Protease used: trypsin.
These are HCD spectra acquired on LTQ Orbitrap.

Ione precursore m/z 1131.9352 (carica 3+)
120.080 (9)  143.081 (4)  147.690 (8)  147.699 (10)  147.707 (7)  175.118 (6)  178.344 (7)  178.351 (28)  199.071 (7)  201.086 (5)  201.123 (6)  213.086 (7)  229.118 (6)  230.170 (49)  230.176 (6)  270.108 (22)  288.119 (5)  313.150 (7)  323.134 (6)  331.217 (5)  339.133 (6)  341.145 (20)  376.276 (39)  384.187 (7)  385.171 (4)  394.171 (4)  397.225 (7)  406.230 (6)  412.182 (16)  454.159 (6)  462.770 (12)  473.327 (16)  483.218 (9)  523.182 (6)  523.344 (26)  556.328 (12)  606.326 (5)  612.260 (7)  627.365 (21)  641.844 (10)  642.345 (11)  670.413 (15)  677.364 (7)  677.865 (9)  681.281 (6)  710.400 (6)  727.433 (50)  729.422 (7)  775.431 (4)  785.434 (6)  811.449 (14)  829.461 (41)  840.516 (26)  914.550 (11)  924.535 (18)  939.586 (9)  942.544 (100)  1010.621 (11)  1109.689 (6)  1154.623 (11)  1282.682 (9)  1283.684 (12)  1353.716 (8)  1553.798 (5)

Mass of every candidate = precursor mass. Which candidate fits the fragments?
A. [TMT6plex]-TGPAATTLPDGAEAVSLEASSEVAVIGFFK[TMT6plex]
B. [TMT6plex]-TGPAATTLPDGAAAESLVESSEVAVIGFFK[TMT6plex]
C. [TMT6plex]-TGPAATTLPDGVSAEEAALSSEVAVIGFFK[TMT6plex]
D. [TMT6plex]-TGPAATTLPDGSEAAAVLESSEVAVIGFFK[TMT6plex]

The peptide is [TMT6plex]-TGPAATTLPDGAAAESLVESSEVAVIGFFK[TMT6plex] (B). How many b and y ions does each candidate match? 15 for A, 17 for B, 14 for C and 14 for D.

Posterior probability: 0.90
Peak identities: 120.08 (immonium F) | 143.08 (AA internal) | 201.09 (AE internal) | 201.12 (SL internal) | 213.09 (PD internal) | 229.12 (VE internal) | 230.17 (cleaved tag) | 270.11 (PDG internal) | 288.12 (AES internal) | 331.22 (b1) | 341.15 (PDGA internal) | 376.28 (y1) | 412.18 (PDGAA internal) | 483.22 (PDGAAA internal) | 523.34 (y2) | 556.33 (b4) | 627.37 (b5) | 670.41 (y3) | 710.40 (b6-H2O) | 727.43 (y4) | 811.45 (b7-H2O) | 829.46 (b7) | 840.52 (y5) | 914.55 (a8) | 924.54 (b8-H2O) | 939.59 (y6) | 942.54 (b8) | 1010.62 (y7) | 1109.69 (y8) | 1154.62 (b10) | 1282.68 (b12) | 1283.68 (b12 iso1) | 1353.72 (b13) | 1553.80 (b15)